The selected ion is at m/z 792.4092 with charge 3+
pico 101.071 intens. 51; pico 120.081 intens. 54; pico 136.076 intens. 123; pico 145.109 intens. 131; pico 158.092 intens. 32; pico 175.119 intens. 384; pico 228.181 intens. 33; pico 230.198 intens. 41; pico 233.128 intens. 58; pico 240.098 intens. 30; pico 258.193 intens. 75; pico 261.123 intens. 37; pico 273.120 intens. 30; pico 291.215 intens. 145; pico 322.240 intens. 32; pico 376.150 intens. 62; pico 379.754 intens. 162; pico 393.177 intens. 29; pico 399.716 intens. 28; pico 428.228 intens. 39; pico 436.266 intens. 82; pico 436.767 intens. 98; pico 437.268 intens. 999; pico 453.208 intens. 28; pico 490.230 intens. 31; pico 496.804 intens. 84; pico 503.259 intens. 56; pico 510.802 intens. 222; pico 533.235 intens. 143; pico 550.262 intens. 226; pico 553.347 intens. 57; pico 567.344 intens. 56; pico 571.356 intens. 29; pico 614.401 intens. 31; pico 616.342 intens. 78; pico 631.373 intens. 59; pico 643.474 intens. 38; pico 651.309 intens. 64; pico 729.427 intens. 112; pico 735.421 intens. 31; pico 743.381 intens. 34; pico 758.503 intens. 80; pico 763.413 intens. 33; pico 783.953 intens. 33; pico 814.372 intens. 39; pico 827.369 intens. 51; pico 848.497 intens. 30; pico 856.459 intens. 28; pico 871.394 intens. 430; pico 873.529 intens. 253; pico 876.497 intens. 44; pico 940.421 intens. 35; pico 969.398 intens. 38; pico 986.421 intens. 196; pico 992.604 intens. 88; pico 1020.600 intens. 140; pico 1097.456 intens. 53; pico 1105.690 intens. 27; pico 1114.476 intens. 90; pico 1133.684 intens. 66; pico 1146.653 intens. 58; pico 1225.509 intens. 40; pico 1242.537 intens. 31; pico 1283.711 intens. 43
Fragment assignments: y1 +R = 175.119, y3 +YD = 453.208, y4 +P = 550.262, y5 +T = 651.309, y6 +Y = 814.372, y7 +G = 871.394, y8 +N(deam) = 986.421, y9 +Q = 1114.476, y10 +Q = 1242.537, b1 +(itraq4)-L = 258.193, b3 +IK(itraq4) = 643.474, b3^2+ = 322.240, b4 +D = 758.503, b4^2+ = 379.754, b5 +D = 873.529, b5^2+ = 437.268, b6 +F = 1020.600, b6^2+ = 510.802, b7 +L = 1133.684, b7^2+ = 567.344, b8^2+ +Q = 631.373, y1-17 = 158.092, y2-17 = 273.120, y4-17 = 533.235, y8-17 = 969.398, y9-17 = 1097.456, y10-17 = 1225.509, a1 = 230.198, a6 = 992.604, a7 = 1105.690, internal PY-28 = 233.128, internal PY = 261.123, internal PYD = 376.150, internal K(itraq4)DD = 503.259, internal IK(itraq4)DD = 616.342, imm(Q) = 101.071, imm(F) = 120.081, imm(Y) = 136.076, whole tag = 145.109
Candidates: {"(itraq4)-LIK(itraq4)DDFLQQN(deam)GYTPYDR": "near certain, 99%"}
Error: +0.4 ppm
Intensity explained: 79%
Bond coverage: 14 of 16
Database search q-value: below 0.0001
Organism: Mus musculus
Precursor neutral mass: 2374.206 Da
Order taken from the database: I2-K3, Y15-D16

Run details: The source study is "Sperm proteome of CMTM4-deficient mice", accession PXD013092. The sample derives from Mus musculus. The sample: material: sperm; itraq mix: Cmtm4 knockout and wild type. Digestion enzyme: trypsin. Data acquired on Q Exactive.